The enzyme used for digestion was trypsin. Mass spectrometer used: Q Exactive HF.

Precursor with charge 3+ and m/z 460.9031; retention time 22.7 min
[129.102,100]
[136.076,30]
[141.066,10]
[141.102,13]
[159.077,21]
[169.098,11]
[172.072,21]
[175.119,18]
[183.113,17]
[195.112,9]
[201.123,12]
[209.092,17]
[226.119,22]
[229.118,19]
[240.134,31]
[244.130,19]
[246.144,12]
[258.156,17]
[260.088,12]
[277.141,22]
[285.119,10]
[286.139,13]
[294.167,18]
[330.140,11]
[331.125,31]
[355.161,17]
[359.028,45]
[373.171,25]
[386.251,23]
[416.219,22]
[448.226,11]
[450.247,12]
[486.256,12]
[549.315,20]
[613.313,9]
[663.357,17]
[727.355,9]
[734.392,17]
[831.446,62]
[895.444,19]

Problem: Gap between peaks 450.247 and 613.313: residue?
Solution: Observed difference: 163.066. Matching residue: tyrosine (Y). Residue mass: 163.063.

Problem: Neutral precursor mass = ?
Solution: By the relation M = (m/z − 1.00728) × 3, M is 1379.687 Da.

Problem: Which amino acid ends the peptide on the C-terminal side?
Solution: It is arginine (R).

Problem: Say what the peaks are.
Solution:
136.076 immonium Y
175.119 y1+
201.123 a2+
229.118 b2+
258.156 y2-CH4SO+
386.251 y3-CH4SO+
448.226 y7++
450.247 y3+
486.256 b4+
549.315 y4-CH4SO+
613.313 y4+
663.357 y5-CH4SO+
727.355 y5+
734.392 y6-CH4SO+
831.446 y7-CH4SO+
895.444 y7+

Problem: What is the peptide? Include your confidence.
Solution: LDKEPANYKM(+15.99)R - 0.99

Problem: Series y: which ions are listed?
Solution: y1, y3, y4, y5 and y7.

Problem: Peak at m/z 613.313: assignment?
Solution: The ion at m/z 613.313 is y4+, corresponding to the last 4 residues (YKMR), charge 1+.